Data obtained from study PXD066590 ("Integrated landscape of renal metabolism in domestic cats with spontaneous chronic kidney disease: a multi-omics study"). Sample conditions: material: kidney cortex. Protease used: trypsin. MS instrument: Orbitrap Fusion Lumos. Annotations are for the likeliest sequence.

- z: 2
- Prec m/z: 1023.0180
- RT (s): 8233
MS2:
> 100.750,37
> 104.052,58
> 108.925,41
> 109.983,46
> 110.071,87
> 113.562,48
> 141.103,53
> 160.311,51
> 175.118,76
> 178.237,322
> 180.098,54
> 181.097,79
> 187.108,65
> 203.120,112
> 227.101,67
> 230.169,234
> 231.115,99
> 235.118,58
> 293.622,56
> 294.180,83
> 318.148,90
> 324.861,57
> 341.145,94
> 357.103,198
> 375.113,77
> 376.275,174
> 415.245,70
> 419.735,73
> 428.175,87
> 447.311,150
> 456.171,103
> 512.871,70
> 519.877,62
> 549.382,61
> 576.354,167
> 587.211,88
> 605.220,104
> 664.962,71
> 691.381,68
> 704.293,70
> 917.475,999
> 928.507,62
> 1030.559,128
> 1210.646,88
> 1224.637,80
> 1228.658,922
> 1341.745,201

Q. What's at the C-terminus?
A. That is lysine (K).

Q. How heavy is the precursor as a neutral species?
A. It is 2044.021 Da, since (m/z − 1.00728) × 2 gives that value.

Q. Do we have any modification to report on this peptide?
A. Yes, a TMT 6/10/11-plex tag on K17.

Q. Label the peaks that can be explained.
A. [(376.28, "y(1) +K[TMT6plex]"), (447.31, "y(2) +A"), (576.35, "y(3) +E"), (691.38, "y(4) +D"), (917.48, "y(6) +PE"), (1030.56, "y(7) +I"), (1228.66, "y(9) +PT"), (1341.75, "y(10) +L"), (375.11, "b(4)"), (605.22, "b(6) +VM"), (704.29, "b(7) +V"), (1210.65, "y(9)-H2O"), (357.10, "b(4)-H2O"), (456.17, "b(5)-H2O"), (587.21, "b(6)-H2O"), (187.11, "internal-SV"), (203.12, "internal-VM-CO"), (227.10, "internal-PE"), (231.12, "internal-VM"), (318.15, "internal-SVM"), (104.05, "Imm-M"), (230.17, "intact tag")]

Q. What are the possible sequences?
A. DGDSVMVLPTIPEDEAK[TMT6plex], very high, 99%